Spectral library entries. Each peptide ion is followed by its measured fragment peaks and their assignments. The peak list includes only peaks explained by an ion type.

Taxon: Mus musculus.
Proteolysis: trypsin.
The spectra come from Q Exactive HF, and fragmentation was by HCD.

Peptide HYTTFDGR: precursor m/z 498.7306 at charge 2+
120.08:102 <immonium F>; 129.11:21 <immonium R>; 136.08:166 <immonium Y>; 158.09:80 <y(1)-NH3>; 175.12:166 <y(1)>; 185.09:22 <int TT-H2O>; 203.10:29 <int TT>; 215.11:63 <y(2)-NH3>
232.14:999 <y(2)>; 263.10:23 <int FD>; 273.13:907 <a(2)>; 301.13:805 <b(2)>; 330.14:55 <y(3)-NH3>; 347.17:30 <y(3)>; 364.15:21 <int TFD>; 402.18:44 <b(3)>
477.20:36 <y(4)-NH3>; 489.72:103 <prec-H2O²⁺>; 494.23:51 <y(4)>; 595.28:137 <y(5)>; 678.32:62 <y(6)-H2O>; 696.33:813 <y(6)>; 747.31:34 <b(6)-H2O>; 841.38:90 <y(7)-H2O>
842.37:55 <y(7)-NH3>; 859.39:606 <y(7)>
Estimated confidence: 0.99